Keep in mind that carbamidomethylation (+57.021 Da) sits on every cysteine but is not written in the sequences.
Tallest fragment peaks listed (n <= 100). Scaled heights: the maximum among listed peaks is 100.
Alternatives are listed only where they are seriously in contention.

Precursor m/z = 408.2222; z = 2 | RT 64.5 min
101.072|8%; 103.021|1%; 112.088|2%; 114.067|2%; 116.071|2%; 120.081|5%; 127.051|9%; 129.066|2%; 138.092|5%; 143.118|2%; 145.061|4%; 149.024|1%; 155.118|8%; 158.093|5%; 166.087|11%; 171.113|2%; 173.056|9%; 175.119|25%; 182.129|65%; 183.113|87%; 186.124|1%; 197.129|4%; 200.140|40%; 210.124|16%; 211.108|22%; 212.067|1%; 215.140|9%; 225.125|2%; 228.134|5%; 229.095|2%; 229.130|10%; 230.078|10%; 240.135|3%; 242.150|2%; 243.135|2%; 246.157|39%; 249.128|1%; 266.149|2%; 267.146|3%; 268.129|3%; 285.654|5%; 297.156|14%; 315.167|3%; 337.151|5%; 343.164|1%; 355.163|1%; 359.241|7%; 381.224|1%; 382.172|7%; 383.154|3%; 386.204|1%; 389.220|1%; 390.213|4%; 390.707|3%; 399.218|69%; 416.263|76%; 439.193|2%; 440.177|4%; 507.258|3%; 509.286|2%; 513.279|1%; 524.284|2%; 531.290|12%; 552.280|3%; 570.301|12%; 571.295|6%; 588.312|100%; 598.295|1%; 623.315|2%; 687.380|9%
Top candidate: QVGDGIAR (99%)
Modifications: none | Elemental formula: C33H58N12O12 | Mass error: +0.2 ppm | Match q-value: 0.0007 | Source protein: ATP synthase subunit alpha, chloroplastic (atpA, P06283) | Protein positions: 34-41 | Protein's organism: Marchantia polymorpha | Measured neutral mass: 814.430 Da | Cleavage: one end was not made by the enzyme | Order not shown by the fragments: none
Matched peaks:
- a1, 101.072
- Imm-R-NH3, 112.088
- int. GI-CO, 143.118
- int. GD-CO, 145.061
- y1-NH3, 158.093
- int. GI, 171.113
- int. GD, 173.056
- y1, 175.119
- a2, 200.140
- b2-H2O, 210.124
- b2-NH3, 211.108
- b2, 228.134
- y2-NH3, 229.130
- int. GDG, 230.078
- int. GIA, 242.150
- y2, 246.157
- y5²⁺, 266.149
- b3-H2O, 267.146
- b3-NH3, 268.129
- y6-H2O²⁺, 285.654
- int. GDGI, 343.164
- y3, 359.241
- b4-H2O, 382.172
- b4-NH3, 383.154
- p-H2O²⁺, 399.218
- y4, 416.263
- b5-H2O, 439.193
- b5-NH3, 440.177
- y5-H2O, 513.279
- y5, 531.290
- b6-H2O, 552.280
- y6-H2O, 570.301
- y6, 588.312
- b7-H2O, 623.315
- y7, 687.380

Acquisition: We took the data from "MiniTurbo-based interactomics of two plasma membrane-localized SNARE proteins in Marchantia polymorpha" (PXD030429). The sample was sourced from Marchantia polymorpha. The digest was prepared with trypsin. Acquisition: HCD on Q Exactive.